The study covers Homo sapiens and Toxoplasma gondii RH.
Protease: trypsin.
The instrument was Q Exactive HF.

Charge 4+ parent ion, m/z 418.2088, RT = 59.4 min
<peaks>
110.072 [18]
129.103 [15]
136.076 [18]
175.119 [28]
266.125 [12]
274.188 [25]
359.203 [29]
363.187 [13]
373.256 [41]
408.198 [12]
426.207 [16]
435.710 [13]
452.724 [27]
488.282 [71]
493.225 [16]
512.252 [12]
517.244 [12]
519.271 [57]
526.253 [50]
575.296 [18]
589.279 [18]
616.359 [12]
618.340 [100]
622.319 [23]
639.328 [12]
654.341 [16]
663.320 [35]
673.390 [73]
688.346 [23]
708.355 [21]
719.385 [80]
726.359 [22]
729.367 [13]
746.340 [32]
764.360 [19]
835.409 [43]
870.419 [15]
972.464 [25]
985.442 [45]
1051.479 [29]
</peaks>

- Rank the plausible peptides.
    AGHIFHTSAEMDVVR, probability 99%

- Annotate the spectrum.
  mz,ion
110.072,imm(H)
175.119,y1
266.125,b3
274.188,y2
373.256,y3
426.207,b8++
452.724,b9-H2O++
488.282,y4
517.244,b10-H2O++
526.253,b10++
835.409,precursor++

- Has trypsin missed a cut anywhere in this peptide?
  There are none.

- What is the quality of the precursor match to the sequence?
  m/z calculated: 418.2083. Resulting error: +1.1 ppm.

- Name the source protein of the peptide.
  Actin, putative (BN1205_003160, B9PQT4, Toxoplasma gondii), residues 204 to 218.

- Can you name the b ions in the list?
  b3, b8 and b10.